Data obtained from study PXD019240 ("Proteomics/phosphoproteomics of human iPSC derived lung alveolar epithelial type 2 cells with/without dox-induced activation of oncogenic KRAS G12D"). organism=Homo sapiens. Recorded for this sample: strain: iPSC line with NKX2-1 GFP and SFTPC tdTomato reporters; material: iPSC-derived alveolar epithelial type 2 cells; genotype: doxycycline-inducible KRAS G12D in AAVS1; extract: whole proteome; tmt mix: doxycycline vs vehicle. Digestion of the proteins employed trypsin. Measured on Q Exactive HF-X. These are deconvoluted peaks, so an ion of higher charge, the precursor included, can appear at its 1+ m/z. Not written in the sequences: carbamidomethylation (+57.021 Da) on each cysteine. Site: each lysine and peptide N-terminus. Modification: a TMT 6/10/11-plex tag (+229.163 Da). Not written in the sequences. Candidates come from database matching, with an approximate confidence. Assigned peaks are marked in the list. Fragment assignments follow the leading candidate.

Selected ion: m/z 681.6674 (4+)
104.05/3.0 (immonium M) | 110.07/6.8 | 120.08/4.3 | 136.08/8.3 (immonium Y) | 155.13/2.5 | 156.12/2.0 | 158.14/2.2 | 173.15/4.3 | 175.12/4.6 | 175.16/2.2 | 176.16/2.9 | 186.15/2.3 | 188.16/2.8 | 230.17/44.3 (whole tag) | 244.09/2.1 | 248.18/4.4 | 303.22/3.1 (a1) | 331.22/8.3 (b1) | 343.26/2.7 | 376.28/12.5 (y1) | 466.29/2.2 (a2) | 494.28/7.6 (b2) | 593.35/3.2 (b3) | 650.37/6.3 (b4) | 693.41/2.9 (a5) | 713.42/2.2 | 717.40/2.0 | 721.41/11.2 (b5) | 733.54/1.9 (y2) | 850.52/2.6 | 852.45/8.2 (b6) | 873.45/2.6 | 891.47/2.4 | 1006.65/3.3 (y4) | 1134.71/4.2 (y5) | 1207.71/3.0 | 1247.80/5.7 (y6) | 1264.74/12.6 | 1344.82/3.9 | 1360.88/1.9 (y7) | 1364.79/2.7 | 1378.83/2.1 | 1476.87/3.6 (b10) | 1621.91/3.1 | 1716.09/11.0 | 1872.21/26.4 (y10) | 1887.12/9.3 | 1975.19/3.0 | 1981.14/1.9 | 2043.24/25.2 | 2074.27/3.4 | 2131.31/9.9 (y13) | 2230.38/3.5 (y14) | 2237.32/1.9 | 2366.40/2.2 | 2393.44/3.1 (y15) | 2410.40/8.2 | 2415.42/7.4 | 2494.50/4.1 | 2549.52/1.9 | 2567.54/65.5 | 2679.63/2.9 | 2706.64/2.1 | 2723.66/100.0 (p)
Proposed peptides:
- TYVGAMPGKIIQCLKK, 0.99
Molecular formula: C113[13C]16H219N25[15N]4O29S2 | Bonds covered: 12 of 15 | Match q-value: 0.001 | Protein: Lon protease homolog, mitochondrial (LONP1, P36776) | Stretches of unproven order: P7-K9, C13-L14